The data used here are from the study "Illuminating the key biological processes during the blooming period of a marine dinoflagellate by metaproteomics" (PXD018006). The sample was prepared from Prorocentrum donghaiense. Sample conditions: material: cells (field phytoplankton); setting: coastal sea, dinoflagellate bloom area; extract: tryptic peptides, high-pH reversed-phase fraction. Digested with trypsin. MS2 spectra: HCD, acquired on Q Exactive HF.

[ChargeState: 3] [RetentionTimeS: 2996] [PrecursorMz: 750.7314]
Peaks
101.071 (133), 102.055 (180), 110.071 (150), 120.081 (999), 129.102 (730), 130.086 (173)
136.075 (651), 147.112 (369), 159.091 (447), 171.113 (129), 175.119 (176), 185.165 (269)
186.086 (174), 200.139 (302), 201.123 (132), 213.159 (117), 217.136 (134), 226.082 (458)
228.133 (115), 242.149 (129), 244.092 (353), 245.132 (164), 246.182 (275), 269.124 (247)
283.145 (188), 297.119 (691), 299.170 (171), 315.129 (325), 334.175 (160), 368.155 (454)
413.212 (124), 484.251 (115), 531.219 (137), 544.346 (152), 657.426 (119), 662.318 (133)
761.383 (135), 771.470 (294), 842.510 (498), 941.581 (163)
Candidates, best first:
1. ENAAYVAAKDEFVANINAIVK (confidence 90%)
Chemical formula: C101H160N26O32; Mass error: +1.4 ppm; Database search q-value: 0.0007
Peak annotations: y_1 = 147.112 | y_2 = 246.182 | y_5 = 544.346 | y_6 = 657.426 | y_7 = 771.470 | y_8 = 842.510 | y_9 = 941.581 | b_2 = 244.092 | b_3 = 315.129 | y_1-H2O = 129.102 | y_1-NH3 = 130.086 | b_2-H2O = 226.082 | b_3-H2O = 297.119 | b_4-H2O = 368.155 | b_5-H2O = 531.219 | a_1 = 102.055 | internal VA = 171.113 | internal IV-CO = 185.165 | internal NA = 186.086 | internal AK = 200.139 | internal IV = 213.159 | internal NI = 228.133 | internal VAA = 242.149 | internal ANI = 299.170 | internal AYV = 334.175 | internal ANIN = 413.212 | immonium F = 120.081 | immonium Y = 136.075